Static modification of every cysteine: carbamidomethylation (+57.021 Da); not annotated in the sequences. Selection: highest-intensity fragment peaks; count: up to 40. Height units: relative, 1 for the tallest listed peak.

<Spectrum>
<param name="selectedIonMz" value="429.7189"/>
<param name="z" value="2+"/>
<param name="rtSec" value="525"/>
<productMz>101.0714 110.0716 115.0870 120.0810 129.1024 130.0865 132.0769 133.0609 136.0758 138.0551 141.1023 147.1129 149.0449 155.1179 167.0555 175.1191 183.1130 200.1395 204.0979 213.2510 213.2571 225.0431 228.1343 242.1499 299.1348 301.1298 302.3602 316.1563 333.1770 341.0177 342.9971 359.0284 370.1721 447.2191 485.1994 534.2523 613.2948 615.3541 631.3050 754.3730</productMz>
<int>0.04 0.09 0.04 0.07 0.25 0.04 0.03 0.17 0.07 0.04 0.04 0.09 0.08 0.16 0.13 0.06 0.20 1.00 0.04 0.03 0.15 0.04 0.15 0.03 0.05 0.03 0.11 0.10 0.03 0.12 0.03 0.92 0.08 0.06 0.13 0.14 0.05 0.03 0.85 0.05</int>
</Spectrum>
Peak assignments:
- 147.1129: y1
- 333.1770: y3
- 447.2191: y4
- 534.2523: y5
- 631.3050: y6
- 316.1563: y6^2
- 228.1343: b2
- 129.1024: y1-18
- 130.0865: y1-17
- 613.2948: y6-18
- 200.1395: a2
- 299.1348: int. PSN
- 370.1721: int. PSNA
- 485.1994: int. PSNAD
Hits:
#1 NLPSNADK | 99%
Modifications: none | Formula: C35H59N11O14 | Monoisotopic mass: 857.4243 Da | Matched intensity: 52% | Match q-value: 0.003 | Neutral mass: 857.423 Da | Cleavage: one end was not made by the enzyme

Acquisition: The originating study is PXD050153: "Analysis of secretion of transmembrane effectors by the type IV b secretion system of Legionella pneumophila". Derived from Legionella pneumophila. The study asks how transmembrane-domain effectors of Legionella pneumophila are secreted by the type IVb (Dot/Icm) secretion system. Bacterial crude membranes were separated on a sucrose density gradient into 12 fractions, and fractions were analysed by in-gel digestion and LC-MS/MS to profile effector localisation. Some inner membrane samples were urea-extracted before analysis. Digestion enzyme: trypsin. Instrument: Q Exactive (fragmentation by HCD).